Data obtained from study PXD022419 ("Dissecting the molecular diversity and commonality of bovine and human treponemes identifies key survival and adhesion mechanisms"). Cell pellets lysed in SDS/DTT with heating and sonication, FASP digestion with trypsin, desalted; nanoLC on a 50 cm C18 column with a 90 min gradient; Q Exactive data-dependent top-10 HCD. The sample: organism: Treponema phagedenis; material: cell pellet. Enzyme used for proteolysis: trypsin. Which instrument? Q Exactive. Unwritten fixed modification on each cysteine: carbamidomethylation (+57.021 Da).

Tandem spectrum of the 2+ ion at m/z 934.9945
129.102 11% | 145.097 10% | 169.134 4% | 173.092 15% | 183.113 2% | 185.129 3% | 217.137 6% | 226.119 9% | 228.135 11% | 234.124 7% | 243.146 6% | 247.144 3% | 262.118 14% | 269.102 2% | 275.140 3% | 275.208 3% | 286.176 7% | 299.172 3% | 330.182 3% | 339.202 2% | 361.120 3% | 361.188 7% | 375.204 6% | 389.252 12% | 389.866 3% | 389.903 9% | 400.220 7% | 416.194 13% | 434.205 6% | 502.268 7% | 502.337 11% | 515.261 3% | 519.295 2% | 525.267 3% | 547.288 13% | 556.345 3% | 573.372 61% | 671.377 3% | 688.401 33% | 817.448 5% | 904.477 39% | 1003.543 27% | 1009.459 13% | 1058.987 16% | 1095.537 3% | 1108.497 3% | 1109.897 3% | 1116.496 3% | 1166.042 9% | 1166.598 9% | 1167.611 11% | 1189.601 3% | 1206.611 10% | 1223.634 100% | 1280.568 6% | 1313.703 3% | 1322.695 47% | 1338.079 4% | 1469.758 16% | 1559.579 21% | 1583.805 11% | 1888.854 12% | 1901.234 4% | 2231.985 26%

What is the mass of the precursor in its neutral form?
The value is 1867.974 Da, the product of (m/z − 1.00728) and 2.

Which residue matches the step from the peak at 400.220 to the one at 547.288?
The gap amounts to 147.068; the matching residue is phenylalanine (F) at residue mass 147.068.

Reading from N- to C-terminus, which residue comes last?
K, that is, lysine.

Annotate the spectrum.
y2 275.21, y3 389.25, y4 502.34, y5 573.37, y6 688.40, y7 817.45, y8 904.48, y9 1003.54, y9++ 502.27, y10 1166.60, y11 1223.63, y12 1322.70, y13 1469.76, y14 1583.81, b2 173.09, b3 286.18, b4 400.22, b5 547.29, y1-H2O 129.10, y5-NH3 556.35, y6-NH3 671.38, y11-NH3 1206.61, a2 145.10, a5 519.30, int AI 185.13, int IN 228.14, int NF-CO 234.12, int NK 243.15, int FV 247.14, int NF 262.12, int AIN 299.17, int NFV 361.19, int INF 375.20, y10 iso1 1167.61

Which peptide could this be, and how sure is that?
* TAINFVGYVSEN(+0.98)ALNKK: near certain, 99%

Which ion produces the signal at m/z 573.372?
m/z 573.372 represents y5, namely the last 5 residues (ALNKK), charge 1+.

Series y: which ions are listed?
y2, y3, y4, y5, y6, y7, y8, y9, y10, y11, y12, y13 and y14.

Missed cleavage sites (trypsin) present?
missed=1; after K16.

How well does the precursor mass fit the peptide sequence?
Since the calculated m/z is 934.9913, the error works out to +3.5 ppm.